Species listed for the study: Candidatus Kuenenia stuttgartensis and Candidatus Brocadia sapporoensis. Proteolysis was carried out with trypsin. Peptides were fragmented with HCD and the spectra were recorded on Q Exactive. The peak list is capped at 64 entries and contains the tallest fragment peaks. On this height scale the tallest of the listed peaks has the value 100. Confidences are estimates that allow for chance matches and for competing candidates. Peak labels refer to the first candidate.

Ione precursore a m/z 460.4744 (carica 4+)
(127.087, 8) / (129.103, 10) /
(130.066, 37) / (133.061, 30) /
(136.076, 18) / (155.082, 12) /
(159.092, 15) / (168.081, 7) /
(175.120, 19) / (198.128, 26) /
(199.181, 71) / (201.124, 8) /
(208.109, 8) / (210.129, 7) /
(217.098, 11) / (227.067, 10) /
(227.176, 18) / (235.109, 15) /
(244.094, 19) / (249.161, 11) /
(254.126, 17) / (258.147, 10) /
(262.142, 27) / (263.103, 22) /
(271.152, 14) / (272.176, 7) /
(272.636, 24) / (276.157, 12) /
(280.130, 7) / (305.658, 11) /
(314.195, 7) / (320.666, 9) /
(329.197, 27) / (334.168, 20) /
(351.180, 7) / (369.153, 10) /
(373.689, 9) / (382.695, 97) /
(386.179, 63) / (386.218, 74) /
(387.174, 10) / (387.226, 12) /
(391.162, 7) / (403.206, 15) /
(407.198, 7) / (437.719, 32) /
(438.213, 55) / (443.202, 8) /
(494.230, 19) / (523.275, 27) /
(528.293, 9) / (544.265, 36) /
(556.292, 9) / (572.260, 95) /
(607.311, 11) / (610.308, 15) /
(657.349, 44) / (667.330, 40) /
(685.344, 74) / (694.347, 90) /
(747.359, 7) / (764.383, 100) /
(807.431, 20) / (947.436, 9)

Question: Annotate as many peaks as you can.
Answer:
* 175.120 = y1
* 329.197 = y3
* 386.218 = y4
* 523.275 = y5
* 262.142 = y5++
* 610.308 = y6
* 305.658 = y6++
* 667.330 = y7
* 334.168 = y7++
* 764.383 = y8
* 382.695 = y8++
* 271.152 = b2
* 386.179 = b3
* 572.260 = b4
* 685.344 = b5
* 947.436 = b7
* 747.359 = y8-NH3
* 373.689 = y8-H2O++
* 437.719 = y9-H2O++
* 438.213 = y9-NH3++
* 254.126 = b2-NH3
* 369.153 = b3-NH3
* 544.265 = a4
* 657.349 = a5
* 127.087 = int(PG-CO)
* 155.082 = int(PG)
* 235.109 = int(FD-CO)
* 244.094 = int(DQ)
* 263.103 = int(FD)
* 391.162 = int(FDQ)
* 159.092 = imm. W

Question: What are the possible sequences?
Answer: NRDWLFDQPGSHGPGR (prob. 99%)

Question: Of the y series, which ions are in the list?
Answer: y1, y3, y4, y5, y6, y7 and y8.

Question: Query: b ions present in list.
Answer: b2, b3, b4, b5 and b7.